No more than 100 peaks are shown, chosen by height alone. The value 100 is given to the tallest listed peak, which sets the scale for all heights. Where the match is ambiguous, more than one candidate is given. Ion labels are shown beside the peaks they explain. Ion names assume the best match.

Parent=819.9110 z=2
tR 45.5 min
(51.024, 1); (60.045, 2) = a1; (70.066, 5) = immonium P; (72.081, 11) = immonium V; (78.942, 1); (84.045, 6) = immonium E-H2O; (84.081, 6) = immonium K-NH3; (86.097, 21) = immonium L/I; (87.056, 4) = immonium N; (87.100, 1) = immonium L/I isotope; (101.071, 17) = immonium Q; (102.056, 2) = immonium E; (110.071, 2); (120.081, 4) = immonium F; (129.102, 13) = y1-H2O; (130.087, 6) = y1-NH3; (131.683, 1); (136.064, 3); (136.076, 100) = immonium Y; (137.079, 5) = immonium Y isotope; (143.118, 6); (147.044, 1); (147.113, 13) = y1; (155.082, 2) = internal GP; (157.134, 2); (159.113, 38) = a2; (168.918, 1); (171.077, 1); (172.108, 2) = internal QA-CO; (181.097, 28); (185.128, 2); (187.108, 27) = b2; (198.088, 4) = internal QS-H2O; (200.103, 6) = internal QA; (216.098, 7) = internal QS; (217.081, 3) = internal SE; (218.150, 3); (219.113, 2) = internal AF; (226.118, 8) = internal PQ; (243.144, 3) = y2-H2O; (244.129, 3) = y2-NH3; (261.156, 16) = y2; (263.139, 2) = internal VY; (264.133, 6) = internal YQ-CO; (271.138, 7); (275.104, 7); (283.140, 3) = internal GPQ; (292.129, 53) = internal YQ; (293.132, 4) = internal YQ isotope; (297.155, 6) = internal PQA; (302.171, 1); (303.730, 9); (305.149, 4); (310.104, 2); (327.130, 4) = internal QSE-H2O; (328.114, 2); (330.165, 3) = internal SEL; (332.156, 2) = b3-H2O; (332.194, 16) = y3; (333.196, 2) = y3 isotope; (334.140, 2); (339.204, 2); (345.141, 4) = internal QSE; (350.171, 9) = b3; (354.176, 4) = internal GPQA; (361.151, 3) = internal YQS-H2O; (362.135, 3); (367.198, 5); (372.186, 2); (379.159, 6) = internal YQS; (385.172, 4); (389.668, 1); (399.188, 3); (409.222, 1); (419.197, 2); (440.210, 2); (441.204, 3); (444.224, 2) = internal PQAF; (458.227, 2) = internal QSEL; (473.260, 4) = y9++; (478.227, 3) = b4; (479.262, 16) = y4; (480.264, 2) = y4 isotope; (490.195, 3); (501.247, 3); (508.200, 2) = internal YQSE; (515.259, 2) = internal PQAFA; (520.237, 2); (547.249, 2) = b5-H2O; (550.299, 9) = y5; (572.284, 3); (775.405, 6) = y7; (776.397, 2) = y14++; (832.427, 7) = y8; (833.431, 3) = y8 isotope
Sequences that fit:
* SVYQSELGPQAFANK (prob. 0.99)
Modifications: none; Monoisotopic mass: 1637.8049 Da; Share of listed intensity explained: 81%; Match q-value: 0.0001; Protein's organism: Fructobacillus tropaeoli; Residues whose order the peaks leave open: S5-E6, P9-Q10

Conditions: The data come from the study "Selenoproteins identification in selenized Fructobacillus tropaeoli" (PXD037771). Sample from Fructobacillus tropaeoli. Sample conditions: strain: CRL 2034; material: cell-free extract; medium: MRSf; time: 24 h growth; extract: size-exclusion chromatography selenium peak fraction, trypsin digest. Protease: trypsin. Which instrument and fragmentation? Q Exactive HF and HCD.